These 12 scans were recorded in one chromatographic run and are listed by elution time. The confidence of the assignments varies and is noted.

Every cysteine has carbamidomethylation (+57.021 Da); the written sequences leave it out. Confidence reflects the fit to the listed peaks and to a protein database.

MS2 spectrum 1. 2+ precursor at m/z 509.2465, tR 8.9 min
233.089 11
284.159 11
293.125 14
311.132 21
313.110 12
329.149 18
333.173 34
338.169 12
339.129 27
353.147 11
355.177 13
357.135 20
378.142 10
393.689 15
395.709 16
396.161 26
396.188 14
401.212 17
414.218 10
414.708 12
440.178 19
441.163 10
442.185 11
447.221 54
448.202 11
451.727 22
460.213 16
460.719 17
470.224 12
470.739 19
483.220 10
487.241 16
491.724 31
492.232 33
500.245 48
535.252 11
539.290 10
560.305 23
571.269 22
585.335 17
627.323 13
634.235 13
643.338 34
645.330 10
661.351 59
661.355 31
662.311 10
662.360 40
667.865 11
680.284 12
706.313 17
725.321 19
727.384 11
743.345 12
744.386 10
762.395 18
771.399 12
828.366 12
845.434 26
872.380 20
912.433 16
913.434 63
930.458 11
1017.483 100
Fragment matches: 333.173 y3 +GEK; 447.221 y4 +N; 560.305 y5 +L; 661.351 y6 +T; 762.395 y7 +T; 845.434 y8 +T(-18.01); 451.727 y9^2+ +G; 357.135 b4; 571.269 b6 +TL; 643.338 y6-H2O; 744.386 y7-H2O; 414.218 y8-H2O^2+; 414.708 y8-NH3^2+; 339.129 b4-H2O; 440.178 b5-H2O; 725.321 b8-NH3; 500.245 parent-H2O^2+; 1017.483 parent; 662.360 y6 iso1
Top hit: DGT(-18.01)TTLNGEK (prob. 75%); else D(-18.01)GTTTLNGEK (prob. 10%)

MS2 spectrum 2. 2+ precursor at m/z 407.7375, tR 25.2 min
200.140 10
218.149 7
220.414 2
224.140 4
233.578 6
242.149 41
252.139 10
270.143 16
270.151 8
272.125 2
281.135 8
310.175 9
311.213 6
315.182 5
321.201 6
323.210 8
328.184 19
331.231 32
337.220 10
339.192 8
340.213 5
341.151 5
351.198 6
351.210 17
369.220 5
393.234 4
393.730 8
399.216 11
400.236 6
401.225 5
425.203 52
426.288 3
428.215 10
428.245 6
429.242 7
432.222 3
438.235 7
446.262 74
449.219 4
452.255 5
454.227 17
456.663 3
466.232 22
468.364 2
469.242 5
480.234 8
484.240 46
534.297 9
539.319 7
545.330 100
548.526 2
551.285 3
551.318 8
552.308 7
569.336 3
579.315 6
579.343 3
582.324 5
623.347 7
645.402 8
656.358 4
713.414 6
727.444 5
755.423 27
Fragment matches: 218.149 y2 +AK; 331.231 y3 +I; 446.262 y4 +D; 545.330 y5 +V; 727.444 y7 +T(-18.01)V; 270.143 b3 +ST(-18.01)V; 369.220 b4 +V; 484.240 b5 +D; 200.140 y2-H2O; 428.245 y4-H2O; 429.242 y4-NH3; 252.139 b3-H2O; 351.198 b4-H2O; 466.232 b5-H2O; 579.315 b6-H2O; 242.149 a3; 399.216 parent-NH3^2+; 328.184 int(VDI)
Top hit: ST(-18.01)VVDIAK (prob. 70%); else S(-18.01)TVVDIAK (prob. 20%)

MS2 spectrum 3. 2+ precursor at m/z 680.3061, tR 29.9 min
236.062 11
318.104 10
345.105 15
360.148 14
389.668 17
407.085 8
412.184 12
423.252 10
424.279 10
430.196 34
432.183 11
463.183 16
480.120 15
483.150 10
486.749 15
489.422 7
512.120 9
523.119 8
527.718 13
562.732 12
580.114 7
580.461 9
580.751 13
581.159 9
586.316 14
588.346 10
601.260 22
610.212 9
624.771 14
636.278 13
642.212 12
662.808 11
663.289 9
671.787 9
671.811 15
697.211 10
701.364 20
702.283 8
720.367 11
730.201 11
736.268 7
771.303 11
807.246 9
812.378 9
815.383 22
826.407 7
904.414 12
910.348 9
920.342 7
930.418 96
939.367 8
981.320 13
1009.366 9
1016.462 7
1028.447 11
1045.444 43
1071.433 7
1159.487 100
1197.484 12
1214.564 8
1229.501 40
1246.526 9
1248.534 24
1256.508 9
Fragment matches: 423.252 y3 +LYK; 586.316 y4 +Y; 815.383 y6 +DN; 930.418 y7 +N(+0.98); 1045.444 y8 +D; 1159.487 y9 +N; 1246.526 y10 +S; 430.196 b4; 1229.501 y10-NH3; 412.184 b4-H2O; 920.342 b8-NH3; 671.787 parent-NH3^2+; 345.105 int(NDN(+0.98))
Top hit: ISNDN(+0.98)DNYLYK (prob. 85%); else ISNDNDN(+0.98)YLYK (prob. 15%)

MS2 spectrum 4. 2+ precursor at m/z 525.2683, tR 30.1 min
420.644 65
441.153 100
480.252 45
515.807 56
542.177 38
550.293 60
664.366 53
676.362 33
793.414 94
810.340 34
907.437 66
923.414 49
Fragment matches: 480.252 y4; 664.366 y6 +LA; 793.414 y7 +E; 907.437 y8 +N
Top hit: AANELAFQ(+0.98)GK (prob. 80%)

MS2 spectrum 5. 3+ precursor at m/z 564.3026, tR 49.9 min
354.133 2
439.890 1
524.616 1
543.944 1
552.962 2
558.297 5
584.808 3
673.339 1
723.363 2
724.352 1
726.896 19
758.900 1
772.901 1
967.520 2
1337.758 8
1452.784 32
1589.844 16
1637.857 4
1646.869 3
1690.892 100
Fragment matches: 967.520 y9; 1337.758 y12 +TIR; 1452.784 y13 +D; 726.896 y13^2+; 1589.844 y14 +H; 584.808 b10^2+; 723.363 b13^2+ +YGG; 772.901 b14^2+ +V; 558.297 parent-H2O^3+; 1690.892 parent
Top hit: THDTIRPLSFYGGVK (prob. 99%)

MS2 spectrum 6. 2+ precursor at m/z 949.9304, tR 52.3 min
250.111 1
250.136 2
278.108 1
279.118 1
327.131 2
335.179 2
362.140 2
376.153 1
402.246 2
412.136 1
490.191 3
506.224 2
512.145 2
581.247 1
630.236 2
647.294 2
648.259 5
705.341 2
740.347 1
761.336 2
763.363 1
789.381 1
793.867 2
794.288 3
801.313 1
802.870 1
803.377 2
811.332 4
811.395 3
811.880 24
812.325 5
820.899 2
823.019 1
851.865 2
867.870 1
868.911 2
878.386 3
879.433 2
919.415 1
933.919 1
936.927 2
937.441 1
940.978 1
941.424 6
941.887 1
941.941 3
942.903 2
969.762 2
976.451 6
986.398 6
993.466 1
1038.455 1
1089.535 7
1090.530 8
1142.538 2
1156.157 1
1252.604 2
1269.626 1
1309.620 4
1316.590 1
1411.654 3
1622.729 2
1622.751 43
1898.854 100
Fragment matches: no ion series assigned
Top hit: unknown

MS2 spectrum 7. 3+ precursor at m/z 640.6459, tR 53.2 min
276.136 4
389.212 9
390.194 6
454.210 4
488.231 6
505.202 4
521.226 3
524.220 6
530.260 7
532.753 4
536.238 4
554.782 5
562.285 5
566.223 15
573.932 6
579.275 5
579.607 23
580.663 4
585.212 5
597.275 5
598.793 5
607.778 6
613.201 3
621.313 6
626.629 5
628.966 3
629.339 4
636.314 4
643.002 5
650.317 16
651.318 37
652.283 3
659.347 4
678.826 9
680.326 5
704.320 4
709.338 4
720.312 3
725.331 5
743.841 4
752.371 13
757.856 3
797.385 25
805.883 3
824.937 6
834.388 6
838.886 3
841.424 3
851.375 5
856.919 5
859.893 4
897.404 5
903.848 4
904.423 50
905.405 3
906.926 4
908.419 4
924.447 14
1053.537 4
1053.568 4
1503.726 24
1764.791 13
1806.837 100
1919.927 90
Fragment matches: 650.317 y5; 797.385 y6 +F; 1053.537 y8 +KQ; 621.313 y10^2+ +TS; 678.826 y11^2+ +D; 1503.726 y12 +F; 752.371 y12^2+; 579.275 y14^3+ +S(-18.01)Y; 1806.837 y15 +A; 562.285 b10^2+; 805.883 b14^2+; 536.238 y4-NH3; 390.194 y6-H2O^2+; 908.419 y7-NH3; 743.841 y12-NH3^2+; 859.893 y14-NH3^2+; 1919.927 parent
Top hit: LAS(-18.01)YFDTSKQFPNEYK (prob. 45%); else IAS(-18.01)YFDTSKQFPNEYK (prob. 45%)

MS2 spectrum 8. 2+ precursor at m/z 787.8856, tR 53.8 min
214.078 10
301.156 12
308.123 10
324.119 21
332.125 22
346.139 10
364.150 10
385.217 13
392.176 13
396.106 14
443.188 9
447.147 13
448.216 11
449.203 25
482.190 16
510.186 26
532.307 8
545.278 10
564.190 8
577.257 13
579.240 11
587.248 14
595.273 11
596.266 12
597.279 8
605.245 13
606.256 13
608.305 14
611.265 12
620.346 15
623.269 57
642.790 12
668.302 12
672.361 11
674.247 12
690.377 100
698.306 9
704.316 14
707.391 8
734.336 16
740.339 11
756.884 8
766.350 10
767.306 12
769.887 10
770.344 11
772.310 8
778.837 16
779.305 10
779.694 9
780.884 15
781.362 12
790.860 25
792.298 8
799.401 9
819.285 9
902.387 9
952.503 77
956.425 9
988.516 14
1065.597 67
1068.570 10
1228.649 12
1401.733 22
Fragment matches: 532.307 y6; 690.377 y8 +AS; 952.503 y10 +YV; 1065.597 y11 +I; 1228.649 y12 +Y; 510.186 b5; 623.269 b6 +I; 956.425 b9 +YVA; 672.361 y8-H2O; 605.245 b6-H2O; 482.190 a5; 595.273 a6; 449.203 int(GN(+0.98)YI)
Top hit: SSGN(+0.98)YIYVASGTGGLK (prob. 80%)

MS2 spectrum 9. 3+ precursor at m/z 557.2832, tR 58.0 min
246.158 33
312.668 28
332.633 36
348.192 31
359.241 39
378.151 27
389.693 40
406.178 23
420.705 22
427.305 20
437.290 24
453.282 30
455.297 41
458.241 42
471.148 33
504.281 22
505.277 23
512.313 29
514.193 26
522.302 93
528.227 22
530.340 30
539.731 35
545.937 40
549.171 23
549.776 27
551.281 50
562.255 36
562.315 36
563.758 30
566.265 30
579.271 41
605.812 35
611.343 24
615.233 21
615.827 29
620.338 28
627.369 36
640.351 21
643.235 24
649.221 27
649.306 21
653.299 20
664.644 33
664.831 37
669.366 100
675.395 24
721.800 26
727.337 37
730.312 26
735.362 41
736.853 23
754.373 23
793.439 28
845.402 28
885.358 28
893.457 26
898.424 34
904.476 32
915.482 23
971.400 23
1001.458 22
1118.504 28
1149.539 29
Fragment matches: 246.158 y2 +AR; 359.241 y3 +I; 522.302 y4 +Y; 669.366 y5 +F; 898.424 y7 +ND; 455.297 b4; 512.313 b5 +G; 1001.458 b9; 505.277 y4-NH3; 437.290 b4-H2O; 754.373 b7-H2O; 566.265 b10-NH3^2+; 551.281 parent-H2O^3+; 348.192 int(YIA)
Top hit: KVNLGN(-17.03)YNDFYIAR (prob. 60%); else KVNLGNYN(-17.03)DFYIAR (prob. 10%)

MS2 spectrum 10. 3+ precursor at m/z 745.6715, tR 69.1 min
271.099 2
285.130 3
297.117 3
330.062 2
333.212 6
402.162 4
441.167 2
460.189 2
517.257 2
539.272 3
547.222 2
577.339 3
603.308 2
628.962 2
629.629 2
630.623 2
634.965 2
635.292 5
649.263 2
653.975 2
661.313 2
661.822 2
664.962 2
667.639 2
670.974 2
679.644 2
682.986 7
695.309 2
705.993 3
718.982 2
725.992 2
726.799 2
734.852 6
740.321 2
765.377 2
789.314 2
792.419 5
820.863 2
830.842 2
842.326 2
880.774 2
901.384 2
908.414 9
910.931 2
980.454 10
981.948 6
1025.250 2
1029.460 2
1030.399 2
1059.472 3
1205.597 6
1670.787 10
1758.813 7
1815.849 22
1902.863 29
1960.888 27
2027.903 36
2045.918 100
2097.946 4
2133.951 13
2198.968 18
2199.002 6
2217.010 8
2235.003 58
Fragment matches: 333.212 y3 +SVK; 577.339 y5 +PF; 792.419 y7 +SQ; 1205.597 y10 +Q(+0.98)HF; 603.308 y10^2+; 1758.813 y15; 1815.849 y16 +G; 908.414 y16^2+; 1902.863 y17 +S; 980.454 y18^2+ +G; 2133.951 y20 +SS; 1030.399 b11; 402.162 b5-H2O; 2235.003 parent
Top hit: TSSGSGSGFFDQ(+0.98)HFSQPFSVK (prob. 45%); else TSSGSGSGFFDQHFSQ(+0.98)PFSVK (prob. 25%)

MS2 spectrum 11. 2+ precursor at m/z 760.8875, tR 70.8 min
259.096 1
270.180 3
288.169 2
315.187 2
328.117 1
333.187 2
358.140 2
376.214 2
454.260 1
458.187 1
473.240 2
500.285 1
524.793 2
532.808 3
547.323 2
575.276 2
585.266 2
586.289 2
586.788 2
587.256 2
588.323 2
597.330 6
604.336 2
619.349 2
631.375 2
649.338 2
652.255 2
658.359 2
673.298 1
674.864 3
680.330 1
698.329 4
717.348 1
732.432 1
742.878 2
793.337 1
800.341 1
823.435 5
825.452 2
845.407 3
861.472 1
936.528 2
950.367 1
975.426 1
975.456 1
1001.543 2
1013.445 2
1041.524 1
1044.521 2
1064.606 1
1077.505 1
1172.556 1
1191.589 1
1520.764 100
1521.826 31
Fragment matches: 333.187 y2 +WK; 547.323 y4 +TL; 823.435 y6 +FE; 936.528 y7 +I; 1064.606 y8 +K; 532.808 y8^2+; 597.330 y9^2+ +E; 328.117 b3 +(-18.01)-ESE; 698.329 b6 +EKI; 845.407 b7 +F; 658.359 y5-H2O; 588.323 y9-H2O^2+; 680.330 b6-H2O; 586.289 b10-NH3^2+; 1520.764 parent
Top hit: (-18.01)-ESEEKIFETLWK (prob. 70%)

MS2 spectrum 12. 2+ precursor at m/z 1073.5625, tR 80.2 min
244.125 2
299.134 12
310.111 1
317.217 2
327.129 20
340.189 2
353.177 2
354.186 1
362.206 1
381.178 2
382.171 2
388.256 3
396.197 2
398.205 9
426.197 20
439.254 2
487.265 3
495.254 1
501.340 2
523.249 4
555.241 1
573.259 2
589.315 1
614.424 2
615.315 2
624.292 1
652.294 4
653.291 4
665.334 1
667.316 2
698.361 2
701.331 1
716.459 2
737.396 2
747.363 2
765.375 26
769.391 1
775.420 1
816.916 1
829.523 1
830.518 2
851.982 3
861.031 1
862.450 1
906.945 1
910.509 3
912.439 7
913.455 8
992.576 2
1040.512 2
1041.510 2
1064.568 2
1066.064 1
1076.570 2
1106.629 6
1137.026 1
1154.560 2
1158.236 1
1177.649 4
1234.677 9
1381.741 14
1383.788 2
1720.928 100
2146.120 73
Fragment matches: 317.217 y3 +GIK; 388.256 y4 +A; 501.340 y5 +L; 614.424 y6 +L; 829.523 y8 +NT; 992.576 y9 +Y; 1106.629 y10 +N; 1177.649 y11 +A; 1234.677 y12 +G; 1381.741 y13 +F; 1720.928 y16 +PEI; 910.509 y17^2+ +V; 327.129 b4; 426.197 b5 +V; 523.249 b6 +P; 652.294 b7 +E; 765.375 b8 +I; 912.439 b9 +F; 1040.512 b11 +GA; 1154.560 b12 +N; 747.363 b8-H2O; 299.134 a4; 398.205 a5; 495.254 a6; 1064.568 parent-H2O^2+; 2146.120 parent; 340.189 int(PEI); 439.254 int(VPEI); 615.315 int(PEIFGA); 1041.510 b11 iso1
Top hit: T(-18.01)DGAVPEIFGANYNTLLAGIK (prob. 60%); else TD(-18.01)GAVPEIFGANYNTLLAGIK (prob. 25%)

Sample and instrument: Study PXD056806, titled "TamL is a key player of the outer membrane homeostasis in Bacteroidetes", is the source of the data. This sample is of Flavobacterium johnsoniae origin. Sample details: medium: CYE medium. Proteins were subjected to digestion with trypsin. Recorded on timsTOF Pro.